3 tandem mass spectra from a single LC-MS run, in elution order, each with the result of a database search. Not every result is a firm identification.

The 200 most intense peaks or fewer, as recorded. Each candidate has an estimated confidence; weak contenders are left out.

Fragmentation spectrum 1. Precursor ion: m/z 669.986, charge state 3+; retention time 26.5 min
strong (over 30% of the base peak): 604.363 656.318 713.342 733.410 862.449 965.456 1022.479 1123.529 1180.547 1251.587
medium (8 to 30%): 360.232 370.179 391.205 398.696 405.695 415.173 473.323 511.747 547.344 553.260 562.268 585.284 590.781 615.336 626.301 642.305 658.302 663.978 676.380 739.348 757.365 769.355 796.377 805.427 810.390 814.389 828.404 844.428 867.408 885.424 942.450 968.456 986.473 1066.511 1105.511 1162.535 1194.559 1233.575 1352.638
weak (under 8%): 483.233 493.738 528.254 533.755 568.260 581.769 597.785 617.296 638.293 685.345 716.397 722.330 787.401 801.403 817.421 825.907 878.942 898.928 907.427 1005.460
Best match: GHYLNATAGTC[Carbamidomethyl]EEMIK[Carbamidomethyl]R
Estimated confidence: 35%
Other possibilities: GHYLNATAGTC[Carbamidomethyl]EEMLK[Carbamidomethyl]R, probability 35%; something unlisted, probability 30%
The sequence fits with Ile and with Leu.
Neutral mass: 2006.936 Da
Ions assigned, taking the likeliest candidate:
mz,ion
360.232,y2+
370.179,b7-H2O++
405.695,b8-H2O++
473.323,y3+
493.738,b10++
511.747,y7++
553.260,y8-H2O++
562.268,y8++
568.260,b5-NH3+
581.769,y9-H2O++
585.284,b5+
590.781,y9++
604.363,y4+
617.296,y10-H2O++
626.301,y10++
656.318,b6+
663.978,prec-H2O+++
733.410,y5+
739.348,b7-H2O+
757.365,b7+
769.355,y13++
810.390,b8-H2O+
825.907,y14++
828.404,b8+
844.428,y6-H2O+
862.449,y6+
867.408,b9-H2O+
885.424,b9+
898.928,y15-NH3++
907.427,y15++
968.456,b10-H2O+
986.473,b10+
1005.460,y7-NH3+
1022.479,y7+
1105.511,y8-H2O+
1123.529,y8+
1162.535,y9-H2O+
1180.547,y9+
1233.575,y10-H2O+
1251.587,y10+
1352.638,y11+

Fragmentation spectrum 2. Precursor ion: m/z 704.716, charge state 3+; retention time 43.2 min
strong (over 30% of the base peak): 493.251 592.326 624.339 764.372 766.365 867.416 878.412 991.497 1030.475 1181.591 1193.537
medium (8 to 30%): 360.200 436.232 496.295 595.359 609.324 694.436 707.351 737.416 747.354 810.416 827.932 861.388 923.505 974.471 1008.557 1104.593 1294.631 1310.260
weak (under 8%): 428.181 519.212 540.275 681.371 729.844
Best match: VVWPIVGQEILNGDVGGGFR
Estimated confidence: 99%
Other possibilities: n/a
Share of listed intensity explained: 52%
Bonds covered: 10 of 19
Neutral mass: 2111.126 Da
Residues whose order the peaks leave open: V1-I5, G7-E9, G17-R20
Ions assigned:
mz,ion
436.232,y4+
493.251,y5+
496.295,internal-VWPI
592.326,y6+
595.359,b5+
624.339,internal-PIVGQE
694.436,b6+
707.351,y7+
747.354,y8-NH3+
764.372,y8+
861.388,y9-NH3+
878.412,y9+
974.471,y10-NH3+
991.497,y10+
1008.557,b9+
1104.593,y11+

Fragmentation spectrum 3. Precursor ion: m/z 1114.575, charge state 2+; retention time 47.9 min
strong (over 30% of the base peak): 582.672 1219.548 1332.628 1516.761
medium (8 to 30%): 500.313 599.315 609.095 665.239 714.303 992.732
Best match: ELQDIIAILGLD[Carbamidomethyl]ELSEEDR
Estimated confidence: 10%
Other possibilities: ELQDIIAILGLDELSEED[Carbamidomethyl]R, probability 10%; ELQDIIAILGLDE[Carbamidomethyl]LSEEDR, probability 5%; ELQDIIAILGLDELSE[Carbamidomethyl]EDR, probability 5%; something unlisted, probability 70%
Positional isomers that this scan does not fully resolve.
Neutral mass: 2227.135 Da
Ions assigned, taking the likeliest candidate:
mz,ion
599.315,b5+
1219.548,y10+
1332.628,y11+
1516.761,y13+

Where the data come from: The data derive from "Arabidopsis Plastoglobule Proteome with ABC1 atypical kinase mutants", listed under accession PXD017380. Sampled organism(s): Arabidopsis thaliana. Sample details: strain: Col-0; time: 2.5 weeks growth; medium: soil, 16 hour photoperiod. The protein sample was treated with trypsin for digestion. Recorded on Q Exactive.